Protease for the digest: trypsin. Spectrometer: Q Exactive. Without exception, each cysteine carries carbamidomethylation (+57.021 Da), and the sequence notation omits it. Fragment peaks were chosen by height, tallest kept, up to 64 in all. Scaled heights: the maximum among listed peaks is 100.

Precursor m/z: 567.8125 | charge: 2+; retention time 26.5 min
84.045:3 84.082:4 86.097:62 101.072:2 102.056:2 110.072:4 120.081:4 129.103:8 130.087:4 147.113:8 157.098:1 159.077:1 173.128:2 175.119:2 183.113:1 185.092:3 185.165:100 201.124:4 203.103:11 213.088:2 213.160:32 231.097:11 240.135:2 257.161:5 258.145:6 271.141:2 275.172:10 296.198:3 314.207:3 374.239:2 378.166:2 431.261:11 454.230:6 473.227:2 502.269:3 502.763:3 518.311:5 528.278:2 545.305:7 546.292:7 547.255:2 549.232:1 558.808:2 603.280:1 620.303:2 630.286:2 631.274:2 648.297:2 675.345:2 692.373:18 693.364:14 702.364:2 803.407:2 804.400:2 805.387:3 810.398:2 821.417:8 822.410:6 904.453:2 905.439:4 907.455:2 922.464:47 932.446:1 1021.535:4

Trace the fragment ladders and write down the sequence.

At charge 2+, a precursor m/z of 567.8125 gives a neutral mass of 1133.610 Da.

y series, reading in from the C-terminus, initial value water plus a proton (19.018):
y1 147.113: +128.095 = K
y2 275.172: +128.059 = Q
y3 374.239: +99.067 = V
y4 431.261: +57.022 = G
y5 545.305: +114.044 = N
y6 692.373: +147.068 = F
y7 821.417: +129.044 = E
y8 922.464: +101.047 = T
y9 1021.535: +99.071 = V
From the last y ion to the intact peptide (MH+): 113.08 = L/I

b series, reading in from the N-terminus, initial value a proton (1.007):
b2 213.160: +212.153 = a gap (could be L/I + V, in either order)
b3 314.207: +101.047 = T

Peptide: LVTEFNGVQK | calculated mass: 1133.608 Da. The mass differences alone cannot distinguish L from I.

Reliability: high
Assigned peaks: 84.045: E-H2O immonium | 84.082: K-NH3 immonium | 86.097: L/I immonium | 101.072: Q immonium | 102.056: E immonium | 120.081: F immonium | 129.103: y1-H2O+ | 130.087: y1-NH3+ | 147.113: y1+ | 157.098: int(GV) | 173.128: int(VT-CO) | 183.113: int(VT-H2O) | 185.165: a2+ | 201.124: int(VT) | 203.103: int(TE-CO) | 213.088: int(TE-H2O) | 213.160: b2+ | 231.097: int(TE) | 257.161: y2-H2O+ | 258.145: y2-NH3+ | 271.141: int(NGV) | 275.172: y2+ | 296.198: b3-H2O+ | 314.207: b3+ | 374.239: y3+ | 378.166: int(TEF) | 431.261: y4+ | 502.269: y9-H2O++ | 502.763: y9-H2O++ isotope | 528.278: y5-NH3+ | 545.305: y5+ | 558.808: prec-H2O++ | 675.345: y6-NH3+ | 692.373: y6+ | 803.407: y7-H2O+ | 821.417: y7+ | 822.410: y7+ isotope | 904.453: y8-H2O+ | 905.439: y8-NH3+ | 922.464: y8+ | 1021.535: y9+